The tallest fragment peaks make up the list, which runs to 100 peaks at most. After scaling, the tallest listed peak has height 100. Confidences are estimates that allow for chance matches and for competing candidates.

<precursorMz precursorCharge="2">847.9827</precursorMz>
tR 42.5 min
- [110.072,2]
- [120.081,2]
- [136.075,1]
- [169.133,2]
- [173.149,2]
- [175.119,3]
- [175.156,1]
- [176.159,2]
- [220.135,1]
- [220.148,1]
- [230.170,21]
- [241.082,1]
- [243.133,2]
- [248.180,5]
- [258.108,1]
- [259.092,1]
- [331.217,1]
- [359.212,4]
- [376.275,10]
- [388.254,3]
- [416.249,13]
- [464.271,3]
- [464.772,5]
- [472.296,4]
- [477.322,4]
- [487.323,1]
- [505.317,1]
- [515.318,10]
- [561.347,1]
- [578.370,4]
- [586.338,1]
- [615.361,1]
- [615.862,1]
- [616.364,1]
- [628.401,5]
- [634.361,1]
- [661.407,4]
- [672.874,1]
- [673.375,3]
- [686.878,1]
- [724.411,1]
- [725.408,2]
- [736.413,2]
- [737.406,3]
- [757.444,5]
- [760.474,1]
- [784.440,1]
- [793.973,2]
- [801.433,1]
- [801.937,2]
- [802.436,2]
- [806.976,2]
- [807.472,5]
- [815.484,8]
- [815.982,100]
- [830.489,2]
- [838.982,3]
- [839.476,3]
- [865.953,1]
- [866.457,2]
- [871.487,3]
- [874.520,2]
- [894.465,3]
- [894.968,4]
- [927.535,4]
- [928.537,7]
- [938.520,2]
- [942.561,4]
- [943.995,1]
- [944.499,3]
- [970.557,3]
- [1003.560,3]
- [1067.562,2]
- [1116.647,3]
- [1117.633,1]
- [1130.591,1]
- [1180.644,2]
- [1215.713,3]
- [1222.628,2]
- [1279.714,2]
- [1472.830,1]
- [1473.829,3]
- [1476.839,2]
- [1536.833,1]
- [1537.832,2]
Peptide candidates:
* (+229.16)-WVLENVM(+15.99)TTK(+229.16)	99%
Mods: a TMT 6/10/11-plex tag on the N-terminus, oxidation on M7 and a TMT 6/10/11-plex tag on K10
Formula: C71[13C]8H129N15[15N]2O21S
Calculated monoisotopic mass: 1693.9479 Da
Precursor mass error: +1.8 ppm
Explained intensity: 63%
Bonds covered: 9 of 9
Protein match: Class I SAM-dependent methyltransferase (DQK91_05480, A0A6P1ZP06)
Position in protein: 152-161
Protein's organism: Oceanidesulfovibrio marinus
Stretches of unproven order: none
Fragment annotation:
mz,ion
815.982,prec-CH4SO++
230.170,cleaved tag
416.249,b1
515.318,b2
376.275,y1
628.401,b3
757.444,b4
661.407,y4-CH4SO
477.322,y2
942.561,a6
578.370,y3
1116.647,y8-CH4SO
839.476,prec-NH3++
871.487,b5
970.557,b6
1215.713,y9-CH4SO
838.982,prec-H2O++
388.254,a1
1003.560,y7-CH4SO
874.520,y6-CH4SO
1180.644,y8
938.520,y6
1279.714,y9
725.408,y4
1067.562,y7
487.323,a2
760.474,y5-CH4SO
561.347,y3-NH3

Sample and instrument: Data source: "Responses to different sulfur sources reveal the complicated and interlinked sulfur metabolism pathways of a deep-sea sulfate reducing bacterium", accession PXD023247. The sample analysed here came from Oceanidesulfovibrio marinus. Experimental condition: run type: fraction series; strain: CS1; material: cells. Protein digestion was performed with trypsin. Instrument used: Q Exactive Plus. Fragmentation used: HCD.